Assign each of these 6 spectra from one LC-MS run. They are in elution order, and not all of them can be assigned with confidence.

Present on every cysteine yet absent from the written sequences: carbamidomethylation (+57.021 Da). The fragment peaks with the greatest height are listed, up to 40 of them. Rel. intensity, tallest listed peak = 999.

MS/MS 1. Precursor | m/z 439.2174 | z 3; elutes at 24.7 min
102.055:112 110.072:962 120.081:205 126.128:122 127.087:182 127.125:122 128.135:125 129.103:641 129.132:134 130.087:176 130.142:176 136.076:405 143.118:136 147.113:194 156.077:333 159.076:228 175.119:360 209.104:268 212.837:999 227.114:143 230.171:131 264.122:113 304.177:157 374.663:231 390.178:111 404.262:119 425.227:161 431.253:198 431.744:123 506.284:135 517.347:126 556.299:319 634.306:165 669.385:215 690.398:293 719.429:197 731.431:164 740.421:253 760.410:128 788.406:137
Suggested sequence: KCEM(+15.99)YEKALK 0.30; else something else 0.70
Identified fragments:
129.103,y1-H2O
136.076,immonium Y
147.113,y1
130.087,y1-NH3
230.171,y4²⁺
102.055,immonium E
390.178,a3

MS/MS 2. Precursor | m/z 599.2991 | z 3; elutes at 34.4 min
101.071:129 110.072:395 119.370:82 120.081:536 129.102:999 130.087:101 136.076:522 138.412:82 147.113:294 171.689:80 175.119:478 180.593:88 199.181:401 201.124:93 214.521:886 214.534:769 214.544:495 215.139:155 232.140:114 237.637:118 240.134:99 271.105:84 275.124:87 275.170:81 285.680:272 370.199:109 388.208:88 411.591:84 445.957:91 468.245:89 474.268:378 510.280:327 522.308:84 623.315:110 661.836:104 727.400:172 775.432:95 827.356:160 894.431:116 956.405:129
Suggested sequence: none found

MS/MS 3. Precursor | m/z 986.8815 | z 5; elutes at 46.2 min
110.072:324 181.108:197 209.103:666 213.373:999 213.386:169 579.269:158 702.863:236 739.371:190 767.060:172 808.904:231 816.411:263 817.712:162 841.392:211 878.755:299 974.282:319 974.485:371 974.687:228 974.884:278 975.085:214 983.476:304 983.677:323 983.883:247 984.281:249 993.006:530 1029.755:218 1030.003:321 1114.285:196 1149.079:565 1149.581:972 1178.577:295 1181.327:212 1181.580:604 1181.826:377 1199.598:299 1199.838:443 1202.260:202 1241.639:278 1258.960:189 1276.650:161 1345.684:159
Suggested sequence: none found

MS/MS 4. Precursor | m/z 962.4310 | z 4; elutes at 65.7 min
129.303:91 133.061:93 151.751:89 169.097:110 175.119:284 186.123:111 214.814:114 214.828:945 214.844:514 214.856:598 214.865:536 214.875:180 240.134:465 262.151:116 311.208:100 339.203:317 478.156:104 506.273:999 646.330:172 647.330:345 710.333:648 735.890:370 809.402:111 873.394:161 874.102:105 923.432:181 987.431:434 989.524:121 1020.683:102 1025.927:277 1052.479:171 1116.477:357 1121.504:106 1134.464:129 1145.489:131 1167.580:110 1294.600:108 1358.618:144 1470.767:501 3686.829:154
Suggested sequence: unknown

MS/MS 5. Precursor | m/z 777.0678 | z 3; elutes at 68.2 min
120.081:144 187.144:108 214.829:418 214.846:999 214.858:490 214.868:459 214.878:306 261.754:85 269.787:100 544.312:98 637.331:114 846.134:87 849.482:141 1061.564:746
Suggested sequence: TINSAGLGPSPCLPDLVDFVTR 0.60; else something else 0.40
Identified fragments:
1061.564,y9
120.081,immonium F
849.482,y7
637.331,y5
187.144,a2

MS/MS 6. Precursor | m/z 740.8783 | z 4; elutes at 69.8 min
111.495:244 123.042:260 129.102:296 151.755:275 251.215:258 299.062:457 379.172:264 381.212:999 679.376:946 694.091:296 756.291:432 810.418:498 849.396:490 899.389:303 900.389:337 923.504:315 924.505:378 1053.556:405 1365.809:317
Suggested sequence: LM(+15.99)DHVGTEPSIKEDQVIQLMNAIFSK with an M+1 precursor 0.35; else something else 0.65
Identified fragments:
381.212,y3
679.376,y6
810.418,y7
924.505,y8 iso1
900.389,b8 iso1
923.504,y8
899.389,b8
129.102,y1-H2O

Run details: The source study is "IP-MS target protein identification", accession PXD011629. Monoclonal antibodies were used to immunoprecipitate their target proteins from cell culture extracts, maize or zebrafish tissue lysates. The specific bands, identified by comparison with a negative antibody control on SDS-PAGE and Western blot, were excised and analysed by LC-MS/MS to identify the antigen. Antibody cross-linked to CNBr-activated Sepharose 4B, pull-down from membrane or nuclear extracts; target band excised from Coomassie-stained SDS-PAGE, in-gel digested; LC-MS/MS on Q Exactive or LTQ Orbitrap Velos. Recorded for this sample: material: SDS-PAGE gel band of immunoprecipitate; treatment: immunoprecipitation with monoclonal antibody; extract: antibody pull-down, in-gel digest. The protein sample was treated with trypsin for digestion. MS2 fragmentation method: HCD.